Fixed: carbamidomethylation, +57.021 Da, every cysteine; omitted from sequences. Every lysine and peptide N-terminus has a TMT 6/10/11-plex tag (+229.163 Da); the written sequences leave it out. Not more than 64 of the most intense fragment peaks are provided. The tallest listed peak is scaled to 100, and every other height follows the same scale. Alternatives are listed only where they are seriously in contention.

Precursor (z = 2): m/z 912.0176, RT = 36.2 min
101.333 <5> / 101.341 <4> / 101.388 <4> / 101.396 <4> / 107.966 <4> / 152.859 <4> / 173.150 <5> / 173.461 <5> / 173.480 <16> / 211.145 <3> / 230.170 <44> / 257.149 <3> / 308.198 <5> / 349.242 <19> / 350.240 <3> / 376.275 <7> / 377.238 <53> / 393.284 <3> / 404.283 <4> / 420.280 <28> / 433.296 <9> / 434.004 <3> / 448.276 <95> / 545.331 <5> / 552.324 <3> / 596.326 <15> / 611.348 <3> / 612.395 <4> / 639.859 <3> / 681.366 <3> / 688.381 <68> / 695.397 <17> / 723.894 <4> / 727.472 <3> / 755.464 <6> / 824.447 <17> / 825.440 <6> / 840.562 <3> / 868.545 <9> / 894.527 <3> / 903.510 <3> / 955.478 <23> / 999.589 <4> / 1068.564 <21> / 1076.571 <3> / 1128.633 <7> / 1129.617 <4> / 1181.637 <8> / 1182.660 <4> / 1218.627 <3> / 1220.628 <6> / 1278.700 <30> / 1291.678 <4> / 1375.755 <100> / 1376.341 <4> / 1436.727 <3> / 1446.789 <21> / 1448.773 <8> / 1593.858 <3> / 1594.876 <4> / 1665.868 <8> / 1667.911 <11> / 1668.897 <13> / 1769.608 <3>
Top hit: FAPPLLM(+15.99)EVM(+15.99)GK (0.99)
Chemical formula: C78[13C]8H141N15[15N]2O21S2 | Matched intensity: 71% | Taxon: Chlamydomonas reinhardtii
Explained peaks: 211.15 int(PL), 230.17 cleaved tag, 308.20 int(PPL), 349.24 a1, 376.28 y1, 377.24 b1, 420.28 a2, 433.30 y2, 448.28 b2, 545.33 b3, 639.86 y9++, 688.38 y10++, 723.89 y11++, 727.47 a5, 755.46 b5, 868.55 b6, 903.51 prec-NH3++, 955.48 y6, 1068.56 y7, 1181.64 y8, 1278.70 y9, 1375.76 y10, 1446.79 y11

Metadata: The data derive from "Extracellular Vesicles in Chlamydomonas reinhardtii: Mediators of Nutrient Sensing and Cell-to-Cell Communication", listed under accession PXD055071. Material from Chlamydomonas reinhardtii was analysed. Cells grown in TAP or nitrogen-free TAP under continuous light at 25 °C; extracellular vesicles isolated from culture medium and proteins analysed by LC-MS/MS on an Orbitrap Fusion. Experimental condition: material: extracellular vesicles from culture medium. The digestion used trypsin. The mass spectrometer used was Orbitrap Fusion, with HCD as the fragmentation method.